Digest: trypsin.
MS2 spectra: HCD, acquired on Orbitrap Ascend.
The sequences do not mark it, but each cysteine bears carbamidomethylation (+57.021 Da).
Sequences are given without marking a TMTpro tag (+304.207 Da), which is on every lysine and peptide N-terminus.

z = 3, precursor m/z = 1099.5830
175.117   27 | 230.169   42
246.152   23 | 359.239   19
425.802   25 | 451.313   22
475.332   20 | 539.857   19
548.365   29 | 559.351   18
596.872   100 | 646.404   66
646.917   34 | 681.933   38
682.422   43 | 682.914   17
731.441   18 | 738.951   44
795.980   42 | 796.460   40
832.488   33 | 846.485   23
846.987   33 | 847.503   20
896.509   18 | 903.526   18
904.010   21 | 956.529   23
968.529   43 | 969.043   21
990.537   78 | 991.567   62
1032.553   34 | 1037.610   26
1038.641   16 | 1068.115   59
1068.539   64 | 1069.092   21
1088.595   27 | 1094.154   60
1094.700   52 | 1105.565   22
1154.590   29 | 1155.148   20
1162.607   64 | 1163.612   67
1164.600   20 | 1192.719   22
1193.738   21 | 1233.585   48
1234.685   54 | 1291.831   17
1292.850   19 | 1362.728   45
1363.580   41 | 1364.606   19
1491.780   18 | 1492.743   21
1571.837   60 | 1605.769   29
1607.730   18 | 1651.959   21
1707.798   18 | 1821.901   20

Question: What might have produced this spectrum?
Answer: KLVQDVANNTNEEAGDGTTTATVLAR
Posterior probability: 99%
Other contenders: n/a

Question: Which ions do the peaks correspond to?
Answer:
- 175.117: y1+
- 246.152: y2+
- 359.239: y3+
- 425.802: b2++
- 475.332: b3++
- 559.351: y5+
- 596.872: b5++
- 646.404: b6++
- 681.933: b7++
- 731.441: y7+
- 738.951: b8++
- 795.980: b9++
- 832.488: y8+
- 846.485: b10++
- 846.987: b10++ isotope
- 903.526: b11++
- 990.537: y10+
- 1032.553: b13++
- 1105.565: y11+
- 1162.607: y12+
- 1163.612: y12+ isotope
- 1291.831: b6+
- 1605.769: y16+

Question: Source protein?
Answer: 60 kDa heat shock protein, mitochondrial (HSPD1, P10809, Homo sapiens), residues 96 to 121; number of other genes with the same peptide: 1.

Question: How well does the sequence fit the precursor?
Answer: Calculated m/z 1099.5908 implies an error of -7.1 ppm.

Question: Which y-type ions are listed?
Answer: y1, y2, y3, y5, y7, y8, y10, y11, y12 and y16.